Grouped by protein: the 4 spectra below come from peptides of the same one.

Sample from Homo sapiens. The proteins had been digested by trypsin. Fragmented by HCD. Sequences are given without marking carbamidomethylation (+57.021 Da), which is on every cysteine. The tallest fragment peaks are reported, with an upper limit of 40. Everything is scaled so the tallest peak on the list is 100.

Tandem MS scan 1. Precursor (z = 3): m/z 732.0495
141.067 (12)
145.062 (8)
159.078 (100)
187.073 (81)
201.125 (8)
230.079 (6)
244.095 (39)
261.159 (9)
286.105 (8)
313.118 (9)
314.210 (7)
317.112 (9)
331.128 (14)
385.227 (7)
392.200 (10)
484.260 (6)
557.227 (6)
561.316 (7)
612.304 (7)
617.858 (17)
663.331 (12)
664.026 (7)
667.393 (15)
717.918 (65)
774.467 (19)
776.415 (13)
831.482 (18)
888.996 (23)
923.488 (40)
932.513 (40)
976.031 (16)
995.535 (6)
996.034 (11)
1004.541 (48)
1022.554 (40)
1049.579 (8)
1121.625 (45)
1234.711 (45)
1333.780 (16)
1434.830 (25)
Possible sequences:
- DAGSSDNITVIVVFLRDMNK, 99%
Annotation: [(159.078, "a2"), (187.073, "b2"), (717.918, "y12++"), (1004.541, "y18++"), (1234.711, "y10"), (1121.625, "y9"), (1022.554, "y8"), (932.513, "y16++"), (923.488, "y7"), (244.095, "b3"), (1434.830, "y12"), (888.996, "y15++"), (774.467, "y13++"), (831.482, "y14++"), (617.858, "y10++"), (1333.780, "y11"), (976.031, "y17++"), (667.393, "y11++"), (331.128, "b4"), (776.415, "y6"), (663.331, "y5"), (996.034, "y18-NH3++"), (392.200, "y3"), (313.118, "b4-H2O"), (261.159, "y2"), (317.112, "int. SDN"), (145.062, "int. GS"), (201.125, "int. TV"), (314.210, "int. ITV"), (561.316, "y9++"), (995.535, "y18-H2O++"), (230.079, "int. DN")]

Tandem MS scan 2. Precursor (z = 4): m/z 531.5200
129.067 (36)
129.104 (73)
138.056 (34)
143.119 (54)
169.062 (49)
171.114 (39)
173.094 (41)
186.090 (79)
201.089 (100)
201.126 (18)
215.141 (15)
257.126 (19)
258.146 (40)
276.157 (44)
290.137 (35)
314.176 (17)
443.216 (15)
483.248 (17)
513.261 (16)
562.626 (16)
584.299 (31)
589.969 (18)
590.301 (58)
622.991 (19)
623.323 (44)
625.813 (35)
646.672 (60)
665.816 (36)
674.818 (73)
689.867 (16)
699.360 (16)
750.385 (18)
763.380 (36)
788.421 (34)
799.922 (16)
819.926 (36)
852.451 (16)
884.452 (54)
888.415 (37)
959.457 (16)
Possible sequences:
- GQAVELM[+15.9949]KPHKPDREDEK, 90%
Annotation: [(186.090, "b2"), (129.104, "y1-H2O"), (646.672, "y16+++"), (884.452, "y14++"), (169.062, "b2-NH3"), (276.157, "y2"), (258.146, "y2-H2O"), (888.415, "y7"), (763.380, "y12++"), (819.926, "y13++"), (625.813, "y10++"), (257.126, "b3"), (622.991, "y15+++"), (589.969, "y14+++"), (483.248, "b13+++"), (689.867, "y11++"), (852.451, "y14-CH4SO++")]

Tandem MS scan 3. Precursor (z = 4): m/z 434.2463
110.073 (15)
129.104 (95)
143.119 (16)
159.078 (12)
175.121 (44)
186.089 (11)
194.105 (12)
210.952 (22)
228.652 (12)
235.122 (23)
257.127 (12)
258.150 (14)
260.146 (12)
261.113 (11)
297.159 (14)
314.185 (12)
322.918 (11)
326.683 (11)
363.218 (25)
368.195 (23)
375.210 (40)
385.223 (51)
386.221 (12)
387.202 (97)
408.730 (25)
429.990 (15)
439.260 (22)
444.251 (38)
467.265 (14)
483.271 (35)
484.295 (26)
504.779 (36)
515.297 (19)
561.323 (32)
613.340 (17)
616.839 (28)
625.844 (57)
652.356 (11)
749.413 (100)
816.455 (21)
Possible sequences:
- KGQAVELMKPHKPDR, 99%
Annotation: [(749.413, "y6"), (387.202, "y3"), (625.844, "y10++"), (385.223, "b4"), (175.121, "y1"), (375.210, "y6++"), (504.779, "y8++"), (561.323, "y9++"), (616.839, "y10-H2O++"), (484.295, "b5"), (363.218, "int. KPH"), (235.122, "int. PH"), (368.195, "b4-NH3"), (439.260, "y7++"), (515.297, "y4"), (613.340, "b6"), (110.073, "imm. H"), (429.990, "precursor-NH3++++"), (258.150, "y4++"), (297.159, "b3-NH3"), (467.265, "b5-NH3"), (260.146, "int. MK"), (257.127, "int. GQA"), (314.185, "b3"), (194.105, "y3++"), (186.089, "int. GQ"), (326.683, "y5++"), (652.356, "y5")]

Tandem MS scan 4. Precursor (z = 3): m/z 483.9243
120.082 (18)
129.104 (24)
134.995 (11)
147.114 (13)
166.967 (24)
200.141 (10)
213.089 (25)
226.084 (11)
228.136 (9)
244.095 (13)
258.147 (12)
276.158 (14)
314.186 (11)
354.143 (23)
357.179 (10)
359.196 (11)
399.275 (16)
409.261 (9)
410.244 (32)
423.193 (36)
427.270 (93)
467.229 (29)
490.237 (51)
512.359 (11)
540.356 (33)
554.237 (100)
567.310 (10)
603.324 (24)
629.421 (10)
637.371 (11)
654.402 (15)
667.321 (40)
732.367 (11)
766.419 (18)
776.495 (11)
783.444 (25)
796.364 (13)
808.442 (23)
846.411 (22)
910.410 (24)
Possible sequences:
- KANLINELMM[+15.9949]EK, 95%
Annotation: [(554.237, "y4"), (427.270, "b4"), (490.237, "y4-CH4SO"), (667.321, "y5"), (423.193, "y3"), (540.356, "b5"), (410.244, "b4-NH3"), (783.444, "b7"), (603.324, "y5-CH4SO"), (910.410, "y7"), (129.104, "y1-H2O"), (846.411, "y7-CH4SO"), (766.419, "b7-NH3"), (399.275, "a4"), (654.402, "b6"), (276.158, "y2"), (244.095, "int. NE"), (147.114, "y1"), (796.364, "y6"), (258.147, "y2-H2O"), (637.371, "b6-NH3"), (732.367, "y6-CH4SO"), (359.196, "y3-CH4SO"), (512.359, "a5"), (226.084, "int. NE-H2O"), (314.186, "b3"), (357.179, "int. INE"), (200.141, "b2"), (228.136, "int. NL"), (409.261, "b4-H2O")]

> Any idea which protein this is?
Protein phosphatase 1E (PPM1E, Q8WY54).

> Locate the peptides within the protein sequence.
KGQAVELMKPHKPDR (357-371), GQAVELMKPHKPDREDEK (358-375), DAGSSDNITVIVVFLRDMNK (474-493), KANLINELMMEK (599-610).

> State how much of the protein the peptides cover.
7% of the sequence (51 out of 755 residues).